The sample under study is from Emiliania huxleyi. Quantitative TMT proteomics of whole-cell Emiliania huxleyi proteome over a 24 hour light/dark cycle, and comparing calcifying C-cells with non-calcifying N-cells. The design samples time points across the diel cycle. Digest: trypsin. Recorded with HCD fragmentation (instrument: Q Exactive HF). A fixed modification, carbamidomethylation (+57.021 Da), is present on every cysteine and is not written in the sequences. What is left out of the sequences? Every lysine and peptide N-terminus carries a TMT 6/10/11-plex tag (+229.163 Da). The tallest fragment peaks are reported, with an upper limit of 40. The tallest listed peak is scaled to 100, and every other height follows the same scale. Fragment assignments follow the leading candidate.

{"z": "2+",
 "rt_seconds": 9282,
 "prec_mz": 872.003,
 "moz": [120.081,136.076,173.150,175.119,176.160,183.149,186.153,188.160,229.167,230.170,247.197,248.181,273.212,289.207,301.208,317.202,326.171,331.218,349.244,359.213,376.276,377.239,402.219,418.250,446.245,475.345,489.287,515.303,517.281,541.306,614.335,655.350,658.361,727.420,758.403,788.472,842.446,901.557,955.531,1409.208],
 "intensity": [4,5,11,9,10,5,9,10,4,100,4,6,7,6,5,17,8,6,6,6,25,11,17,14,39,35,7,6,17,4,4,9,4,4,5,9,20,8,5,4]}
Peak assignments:
230.170  cleaved tag
289.207  a1
317.202  b1
326.171  int PLD
376.276  y1
418.250  a2
446.245  b2
475.345  y2
489.287  a3
517.281  b3
614.335  b4
727.420  b5
788.472  y5
842.446  b6
901.557  y6
955.531  b7
Candidate peptides: {"SEAPLDLPTDVK": "secure"}
Modifications: only the fixed ones
Molecular formula: C72[13C]8H133N15[15N]2O25
Theoretical neutral mass: 1741.9868 Da
Matched intensity: 66%
Cleavages seen: 9 of 11
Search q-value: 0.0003
Residues whose order the peaks leave open: P8-D10